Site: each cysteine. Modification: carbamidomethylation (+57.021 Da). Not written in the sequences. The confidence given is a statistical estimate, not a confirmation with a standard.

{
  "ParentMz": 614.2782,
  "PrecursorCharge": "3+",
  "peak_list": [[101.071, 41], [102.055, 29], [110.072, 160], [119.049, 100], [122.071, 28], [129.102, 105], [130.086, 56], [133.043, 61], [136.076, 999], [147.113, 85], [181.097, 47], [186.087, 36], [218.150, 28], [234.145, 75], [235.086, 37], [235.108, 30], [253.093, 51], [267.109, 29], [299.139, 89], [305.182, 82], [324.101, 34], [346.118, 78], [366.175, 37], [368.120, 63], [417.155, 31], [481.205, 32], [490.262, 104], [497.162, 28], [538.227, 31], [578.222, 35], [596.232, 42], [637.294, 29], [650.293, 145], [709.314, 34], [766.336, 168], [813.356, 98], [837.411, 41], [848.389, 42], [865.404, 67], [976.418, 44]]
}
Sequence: VEHDDLGVYYCGQASK - 99%
Mods: only the fixed ones; Molecular formula: C79H117N21O28S; Precursor mass error: +1.6 ppm; Explained intensity: 86%; Cleavages seen: 12 of 15; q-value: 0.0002; Neutral mass: 1839.813 Da; Residues the ladder does not order: V1-H3, G12-Q13
Fragment assignments: 101.071 is imm Q | 102.055 is imm E | 110.072 is imm H | 129.102 is y1-H2O | 130.086 is y1-NH3 | 133.043 is imm C(cam) | 136.076 is imm Y | 147.113 is y1 | 186.087 is internal GQ | 234.145 is y2 | 253.093 is internal HD | 267.109 is internal EH | 305.182 is y3 | 324.101 is internal YC | 346.118 is internal CGQ | 366.175 is b3 | 368.120 is internal HDD | 417.155 is internal CGQA | 481.205 is b4 | 490.262 is y5 | 497.162 is internal EHDD | 578.222 is b5-H2O | 596.232 is b5 | 650.293 is y6 | 709.314 is b6 | 766.336 is b7 | 813.356 is y7 | 837.411 is a8 | 865.404 is b8 | 976.418 is y8

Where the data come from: The sample is from Rattus norvegicus. Sample details: method: nanoLC-MS/MS, data-dependent acquisition, label-free. The sample was digested using trypsin.